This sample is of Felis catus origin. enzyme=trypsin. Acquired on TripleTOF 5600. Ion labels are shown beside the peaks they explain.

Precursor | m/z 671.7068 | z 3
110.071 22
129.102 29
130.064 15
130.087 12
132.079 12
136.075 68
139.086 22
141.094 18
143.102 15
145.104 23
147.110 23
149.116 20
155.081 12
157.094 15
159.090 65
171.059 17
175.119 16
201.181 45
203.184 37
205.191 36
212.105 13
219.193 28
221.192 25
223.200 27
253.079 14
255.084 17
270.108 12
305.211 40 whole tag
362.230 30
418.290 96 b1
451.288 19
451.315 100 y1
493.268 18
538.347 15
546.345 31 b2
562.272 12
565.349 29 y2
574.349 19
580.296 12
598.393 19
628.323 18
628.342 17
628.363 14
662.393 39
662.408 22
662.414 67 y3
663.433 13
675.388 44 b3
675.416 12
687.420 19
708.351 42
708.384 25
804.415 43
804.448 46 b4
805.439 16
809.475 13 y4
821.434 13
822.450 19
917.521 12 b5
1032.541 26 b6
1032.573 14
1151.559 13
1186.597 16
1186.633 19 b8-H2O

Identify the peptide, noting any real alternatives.
[+304.2054]-LQEEIDATFPNK[+304.2054] [0.99]

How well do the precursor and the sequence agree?
We calculate m/z 671.7086, so the error is -2.7 ppm.

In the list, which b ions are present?
b1, b2, b3, b4, b5 and b6.